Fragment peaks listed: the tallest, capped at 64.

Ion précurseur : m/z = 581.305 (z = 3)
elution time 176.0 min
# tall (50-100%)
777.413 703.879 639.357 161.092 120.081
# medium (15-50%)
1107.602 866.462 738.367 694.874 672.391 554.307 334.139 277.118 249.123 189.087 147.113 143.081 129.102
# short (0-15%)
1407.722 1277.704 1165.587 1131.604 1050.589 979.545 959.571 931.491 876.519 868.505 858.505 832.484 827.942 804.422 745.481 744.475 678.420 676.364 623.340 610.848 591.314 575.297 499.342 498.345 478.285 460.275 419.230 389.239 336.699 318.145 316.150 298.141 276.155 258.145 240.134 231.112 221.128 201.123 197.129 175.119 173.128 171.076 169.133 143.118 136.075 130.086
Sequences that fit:
#1 STFEGLGALKDYALEK (very high)
Intensity explained: 75%
Bond coverage: 15 of 15
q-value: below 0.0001
Neutral mass: 1740.893 Da
Annotated peaks: 120.081: immonium F | 129.102: y1-H2O+ | 130.086: y1-NH3+ | 136.075: immonium Y | 147.113: y1+ | 161.092: a2+ | 171.076: b2-H2O+ | 189.087: b2+ | 221.128: int. TF-CO | 231.112: int. TF-H2O | 249.123: int. TF | 258.145: y2-H2O+ | 276.155: y2+ | 277.118: int. FE | 318.145: b3-H2O+ | 334.139: int. FEG | 389.239: y3+ | 460.275: y4+ | 554.307: y10++ | 575.297: p-H2O+++ | 610.848: y11++ | 623.340: y5+ | 639.357: y12++ | 694.874: y13-H2O++ | 703.879: y13++ | 738.367: y6+ | 777.413: y14++ | 827.942: y15++ | 866.462: y7+ | 979.545: y8+ | 1050.589: y9+ | 1107.602: y10+ | 1277.704: y12+

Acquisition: Sample conditions: organism: Synechococcus; treatment: uninfected. Digestion of the proteins employed trypsin. The fragmentation method was HCD, and the measurements were made on Q Exactive.